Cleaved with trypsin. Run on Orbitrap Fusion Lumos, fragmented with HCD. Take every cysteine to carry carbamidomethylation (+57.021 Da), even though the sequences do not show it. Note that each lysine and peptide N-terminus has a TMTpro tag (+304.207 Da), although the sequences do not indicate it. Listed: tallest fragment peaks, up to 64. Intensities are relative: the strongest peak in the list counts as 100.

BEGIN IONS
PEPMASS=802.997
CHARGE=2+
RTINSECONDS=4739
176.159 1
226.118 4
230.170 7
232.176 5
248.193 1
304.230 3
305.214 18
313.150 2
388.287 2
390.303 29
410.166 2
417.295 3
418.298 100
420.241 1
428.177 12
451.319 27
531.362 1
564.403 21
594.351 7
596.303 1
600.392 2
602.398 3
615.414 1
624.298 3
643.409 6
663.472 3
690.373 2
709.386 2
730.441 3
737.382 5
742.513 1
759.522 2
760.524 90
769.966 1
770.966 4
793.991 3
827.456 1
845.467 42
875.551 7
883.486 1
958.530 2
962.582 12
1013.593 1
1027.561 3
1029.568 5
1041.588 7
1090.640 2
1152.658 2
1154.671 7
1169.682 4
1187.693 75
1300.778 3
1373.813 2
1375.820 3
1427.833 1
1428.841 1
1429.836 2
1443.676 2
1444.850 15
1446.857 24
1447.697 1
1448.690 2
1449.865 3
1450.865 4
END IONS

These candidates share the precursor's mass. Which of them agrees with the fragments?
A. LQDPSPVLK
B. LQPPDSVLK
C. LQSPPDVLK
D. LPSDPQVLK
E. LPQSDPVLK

Select E (LPQSDPVLK).

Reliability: almost certain
What each peak is: 418.298: b1, 760.524: y4, 1187.693: y8, 845.467: b5, 390.303: a1, 451.319: y1, 564.403: y2, 305.214: intact tag, 962.582: y6, 428.177: int. PQSD, 594.351: y8++, 1041.588: b7, 875.551: y5, 1154.671: b8, 643.409: b3, 1169.682: y8-H2O, 226.118: int. PQ, 624.298: int. PQSDPV, 730.441: b4, 663.472: y3, 793.991: prec-H2O++, 1090.640: y7, 313.150: int. PQS, 615.414: a3, 1013.593: a7, 827.456: b5-H2O, 742.513: y4-H2O